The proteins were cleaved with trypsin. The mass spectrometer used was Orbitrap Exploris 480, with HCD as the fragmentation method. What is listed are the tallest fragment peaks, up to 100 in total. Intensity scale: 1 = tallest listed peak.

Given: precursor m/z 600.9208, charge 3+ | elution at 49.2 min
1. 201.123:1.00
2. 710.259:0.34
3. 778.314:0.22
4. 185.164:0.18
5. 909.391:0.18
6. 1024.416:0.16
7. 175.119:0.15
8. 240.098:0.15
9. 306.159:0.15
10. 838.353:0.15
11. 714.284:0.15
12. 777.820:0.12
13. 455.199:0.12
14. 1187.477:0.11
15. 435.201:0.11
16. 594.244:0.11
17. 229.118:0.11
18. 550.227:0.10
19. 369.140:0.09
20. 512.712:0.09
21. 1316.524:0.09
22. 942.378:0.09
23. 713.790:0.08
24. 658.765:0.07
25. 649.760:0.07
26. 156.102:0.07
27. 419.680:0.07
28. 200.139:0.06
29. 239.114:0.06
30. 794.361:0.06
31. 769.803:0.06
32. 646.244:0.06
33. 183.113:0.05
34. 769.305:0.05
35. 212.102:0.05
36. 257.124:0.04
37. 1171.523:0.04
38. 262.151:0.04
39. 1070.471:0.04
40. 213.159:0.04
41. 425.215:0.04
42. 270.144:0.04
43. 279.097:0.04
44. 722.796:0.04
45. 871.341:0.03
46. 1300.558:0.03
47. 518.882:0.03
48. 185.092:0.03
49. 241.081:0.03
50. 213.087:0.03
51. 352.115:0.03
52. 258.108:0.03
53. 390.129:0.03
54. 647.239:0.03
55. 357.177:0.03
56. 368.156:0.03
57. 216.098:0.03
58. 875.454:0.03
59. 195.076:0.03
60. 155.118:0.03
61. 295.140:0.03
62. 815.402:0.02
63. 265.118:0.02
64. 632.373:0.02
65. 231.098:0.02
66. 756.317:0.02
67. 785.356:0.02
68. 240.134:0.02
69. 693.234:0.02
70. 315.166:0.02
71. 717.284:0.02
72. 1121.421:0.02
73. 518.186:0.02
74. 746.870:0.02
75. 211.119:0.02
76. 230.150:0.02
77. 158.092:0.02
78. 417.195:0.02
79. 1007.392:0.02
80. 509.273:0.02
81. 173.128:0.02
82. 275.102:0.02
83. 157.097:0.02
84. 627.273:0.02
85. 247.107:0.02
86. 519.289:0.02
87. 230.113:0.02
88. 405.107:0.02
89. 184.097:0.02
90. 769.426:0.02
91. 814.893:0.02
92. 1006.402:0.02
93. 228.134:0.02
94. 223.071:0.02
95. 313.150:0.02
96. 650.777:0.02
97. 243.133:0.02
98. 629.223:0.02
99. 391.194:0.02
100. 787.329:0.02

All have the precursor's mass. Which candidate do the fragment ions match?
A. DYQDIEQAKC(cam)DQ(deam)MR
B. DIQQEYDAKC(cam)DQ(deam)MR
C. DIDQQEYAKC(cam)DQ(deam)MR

Best fit: B

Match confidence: secure
Marked peaks:
158.092,y1-NH3
175.119,y1
200.139,int AK
201.123,a2
229.118,b2
230.113,int QE-CO
240.098,int QE-H2O
257.124,int QQ
258.108,int QE
279.097,int YD
306.159,y2
315.166,int DAK
357.177,b3
405.107,int C(cam)DQ(deam)
419.680,y6(2+)
435.201,y3
455.199,y7(2+)
512.712,y8(2+)
550.227,y4
594.244,y9(2+)
649.760,y10-H2O(2+)
658.765,y10(2+)
693.234,y5-NH3
710.259,y5
713.790,y11-H2O(2+)
714.284,y11-NH3(2+)
722.796,y11(2+)
777.820,y12-H2O(2+)
778.314,y12-NH3(2+)
838.353,y6
909.391,y7
1006.402,y8-H2O
1007.392,y8-NH3
1024.416,y8
1187.477,y9
1316.524,y10